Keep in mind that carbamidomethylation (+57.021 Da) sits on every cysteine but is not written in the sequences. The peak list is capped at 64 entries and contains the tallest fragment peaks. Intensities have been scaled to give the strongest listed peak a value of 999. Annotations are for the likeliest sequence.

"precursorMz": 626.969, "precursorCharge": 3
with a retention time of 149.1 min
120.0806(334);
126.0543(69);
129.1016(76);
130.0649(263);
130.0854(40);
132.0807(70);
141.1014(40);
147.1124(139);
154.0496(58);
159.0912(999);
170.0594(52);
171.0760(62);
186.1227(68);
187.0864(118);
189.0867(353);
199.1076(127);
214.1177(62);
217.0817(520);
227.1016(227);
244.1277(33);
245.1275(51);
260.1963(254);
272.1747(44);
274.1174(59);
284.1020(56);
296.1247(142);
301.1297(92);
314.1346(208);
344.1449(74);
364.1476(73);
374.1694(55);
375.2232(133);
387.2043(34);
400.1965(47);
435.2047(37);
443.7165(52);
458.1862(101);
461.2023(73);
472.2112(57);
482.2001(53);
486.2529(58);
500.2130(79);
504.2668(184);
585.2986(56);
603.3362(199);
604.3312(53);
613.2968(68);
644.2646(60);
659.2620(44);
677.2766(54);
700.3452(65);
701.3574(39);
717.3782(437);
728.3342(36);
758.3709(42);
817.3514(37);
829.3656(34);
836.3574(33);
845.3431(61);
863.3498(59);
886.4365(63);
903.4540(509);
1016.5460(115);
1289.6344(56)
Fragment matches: y1 = 147.1124, y2 = 260.1963, y3 = 375.2232, y4 = 504.2668, y5 = 603.3362, y6 = 717.3782, y7 = 903.4540, y8 = 1016.5460, y10 = 1289.6344, y12^2+ = 758.3709, b2 = 217.0817, b3 = 364.1476, b4 = 461.2023, b6 = 677.2766, b7 = 863.3498, y1-H2O = 129.1016, y1-NH3 = 130.0854, y4-H2O = 486.2529, y4-NH3^2+ = 244.1277, y6-NH3 = 700.3452, y7-NH3 = 886.4365, y7-NH3^2+ = 443.7165, b6-H2O = 659.2620, b7-H2O = 845.3431, a2 = 189.0867, internal-NV-CO = 186.1227, internal-PE-CO = 199.1076, internal-NV = 214.1177, internal-PE = 227.1016, internal-FP = 245.1275, internal-SW = 274.1174, internal-PES-H2O = 296.1247, internal-WN = 301.1297, internal-PES = 314.1346, internal-VED = 344.1449, internal-EFP = 374.1694, internal-SWL = 387.2043, internal-WNV = 400.1965, internal-NVED = 458.1862, internal-PESW = 500.2130, internal-PESWL = 613.2968, immonium F = 120.0806, immonium W = 159.0912
Leading candidate: SEFPESWLWNVEDLK (confidence 99%)
Mods: none
Elemental formula: C88H123N19O27
Matched intensity: 83%
Backbone bonds with an ion: 13 of 14
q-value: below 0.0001
From protein: Complement C3 (C3, P01024)
Precursor neutral mass: 1877.885 Da
Order not shown by the fragments: S1-E2

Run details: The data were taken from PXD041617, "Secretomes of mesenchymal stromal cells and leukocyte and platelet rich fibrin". Biological source: Homo sapiens. Digested with trypsin. How were the spectra acquired? On LTQ Orbitrap Elite, using HCD.